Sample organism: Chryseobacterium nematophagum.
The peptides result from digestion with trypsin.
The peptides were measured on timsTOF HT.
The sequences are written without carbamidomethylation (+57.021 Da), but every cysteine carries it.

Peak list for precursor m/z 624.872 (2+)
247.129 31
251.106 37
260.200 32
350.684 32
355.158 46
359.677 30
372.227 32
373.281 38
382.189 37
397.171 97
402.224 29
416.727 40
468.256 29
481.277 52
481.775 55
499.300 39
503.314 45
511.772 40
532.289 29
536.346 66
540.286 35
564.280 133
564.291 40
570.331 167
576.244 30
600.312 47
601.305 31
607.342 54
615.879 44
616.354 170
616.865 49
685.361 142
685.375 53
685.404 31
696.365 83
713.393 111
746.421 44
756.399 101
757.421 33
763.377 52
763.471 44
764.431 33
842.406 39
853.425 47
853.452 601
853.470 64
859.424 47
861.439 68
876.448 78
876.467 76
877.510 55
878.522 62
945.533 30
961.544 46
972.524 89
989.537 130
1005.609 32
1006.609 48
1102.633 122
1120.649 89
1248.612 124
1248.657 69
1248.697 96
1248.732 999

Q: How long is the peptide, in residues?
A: 10 residues.

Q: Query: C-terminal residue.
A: It is lysine (K).

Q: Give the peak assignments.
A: 1248.732 (prec+); 616.354 (prec-NH3++); 989.537 (b8+); 1102.633 (b9+); 713.393 (b6+); 1120.649 (y9+); 972.524 (b8-NH3+); 696.365 (b6-NH3+); 876.467 (b7+); 536.346 (y4+); 877.510 (y7+); 859.424 (b7-NH3+); 600.312 (b5+); 961.544 (a8+); 503.314 (y8++); 763.471 (y6+); 373.281 (y3+); 1005.609 (y8+); 260.200 (y2+); 372.227 (b3+); 685.404 (a6+); 468.256 (b4-H2O+)

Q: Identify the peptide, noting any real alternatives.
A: KDKNNIYILK
Confidence: 99%